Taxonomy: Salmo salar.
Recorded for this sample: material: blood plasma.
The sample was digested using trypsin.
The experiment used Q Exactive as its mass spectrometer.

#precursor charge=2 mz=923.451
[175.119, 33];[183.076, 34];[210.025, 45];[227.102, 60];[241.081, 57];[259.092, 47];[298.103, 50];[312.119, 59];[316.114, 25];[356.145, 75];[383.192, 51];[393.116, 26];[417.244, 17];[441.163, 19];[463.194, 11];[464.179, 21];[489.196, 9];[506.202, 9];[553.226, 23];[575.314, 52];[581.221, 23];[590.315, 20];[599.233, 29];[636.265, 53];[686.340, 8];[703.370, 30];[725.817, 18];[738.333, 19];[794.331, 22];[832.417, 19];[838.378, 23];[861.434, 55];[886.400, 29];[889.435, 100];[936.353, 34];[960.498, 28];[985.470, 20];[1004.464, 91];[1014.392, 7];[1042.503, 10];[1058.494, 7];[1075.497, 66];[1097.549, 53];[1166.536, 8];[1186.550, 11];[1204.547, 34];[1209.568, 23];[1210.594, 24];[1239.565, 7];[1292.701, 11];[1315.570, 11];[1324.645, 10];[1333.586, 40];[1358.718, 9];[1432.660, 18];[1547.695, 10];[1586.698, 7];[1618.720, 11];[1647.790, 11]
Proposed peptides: {"(fo)-TSTGNFLHVGVDSNELK": 0.50, "TS(fo)TGNFLHVGVDSNELK": 0.25, "something else": 0.25}
The peaks do not settle the modification site.
Ion assignments, assuming the first:
[175.119, 33] (n/a);[183.076, 34] (n/a);[210.025, 45] (n/a);[227.102, 60] (n/a);[241.081, 57] (n/a);[259.092, 47] (n/a);[298.103, 50] (n/a);[312.119, 59] (n/a);[316.114, 25] (n/a);[356.145, 75] (n/a);[383.192, 51] (n/a);[393.116, 26] (n/a);[417.244, 17] (n/a);[441.163, 19] (n/a);[463.194, 11] (n/a);[464.179, 21] (n/a);[489.196, 9] (b5);[506.202, 9] (n/a);[553.226, 23] (n/a);[575.314, 52] (n/a);[581.221, 23] (n/a);[590.315, 20] (y5);[599.233, 29] (n/a);[636.265, 53] (b6);[686.340, 8] (n/a);[703.370, 30] (n/a);[725.817, 18] (n/a);[738.333, 19] (n/a);[794.331, 22] (n/a);[832.417, 19] (n/a);[838.378, 23] (n/a);[861.434, 55] (y8);[886.400, 29] (b8);[889.435, 100] (n/a);[936.353, 34] (n/a);[960.498, 28] (y9);[985.470, 20] (b9);[1004.464, 91] (n/a);[1014.392, 7] (n/a);[1042.503, 10] (b10);[1058.494, 7] (n/a);[1075.497, 66] (n/a);[1097.549, 53] (y10);[1166.536, 8] (n/a);[1186.550, 11] (n/a);[1204.547, 34] (n/a);[1209.568, 23] (n/a);[1210.594, 24] (n/a);[1239.565, 7] (b12-NH3);[1292.701, 11] (n/a);[1315.570, 11] (n/a);[1324.645, 10] (n/a);[1333.586, 40] (n/a);[1358.718, 9] (n/a);[1432.660, 18] (n/a);[1547.695, 10] (n/a);[1586.698, 7] (b15);[1618.720, 11] (n/a);[1647.790, 11] (n/a)